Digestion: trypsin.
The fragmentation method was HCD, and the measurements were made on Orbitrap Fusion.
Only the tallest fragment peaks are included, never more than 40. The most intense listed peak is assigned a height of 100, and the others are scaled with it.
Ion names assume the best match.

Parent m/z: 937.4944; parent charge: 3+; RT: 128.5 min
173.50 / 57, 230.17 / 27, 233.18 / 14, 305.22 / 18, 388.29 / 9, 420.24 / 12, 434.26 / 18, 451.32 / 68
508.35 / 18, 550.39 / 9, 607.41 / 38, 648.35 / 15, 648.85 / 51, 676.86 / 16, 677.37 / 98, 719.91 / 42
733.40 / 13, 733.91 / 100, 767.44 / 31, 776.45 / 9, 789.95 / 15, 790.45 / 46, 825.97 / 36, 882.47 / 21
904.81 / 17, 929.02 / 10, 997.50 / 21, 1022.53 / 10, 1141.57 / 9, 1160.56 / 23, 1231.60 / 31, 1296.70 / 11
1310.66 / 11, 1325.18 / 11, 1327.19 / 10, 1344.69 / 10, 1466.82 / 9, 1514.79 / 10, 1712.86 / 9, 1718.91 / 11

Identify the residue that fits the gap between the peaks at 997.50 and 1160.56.
For a gap of 163.06, the match is tyrosine (Y), with residue mass 163.06.

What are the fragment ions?
451.32 y1, 550.39 y2, 607.41 y3, 767.44 y4, 882.47 y5, 997.50 y6, 1160.56 y7, 1231.60 y8, 1344.69 y9, 1514.79 y11, 420.24 b1, 1296.70 b6, 648.85 b6(2+), 677.37 b7(2+), 1466.82 b8, 733.91 b8(2+), 790.45 b9(2+), 825.97 b10(2+), 1022.53 b13(2+), 305.22 intact tag

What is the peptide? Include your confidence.
[TMTpro]-DK[TMTpro]EAEDGIIAYDDC[Carbamidomethyl]GVK[TMTpro]
Match confidence: near certain, 99%

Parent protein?
Cold shock domain-containing protein E1 (Csde1, Q91W50), residues 451 to 467.

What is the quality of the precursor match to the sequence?
Calculated m/z 937.4948 implies an error of -0.4 ppm.

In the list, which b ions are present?
b1, b6, b7, b8, b9, b10 and b13.

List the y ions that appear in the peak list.
y1, y2, y3, y4, y5, y6, y7, y8, y9 and y11.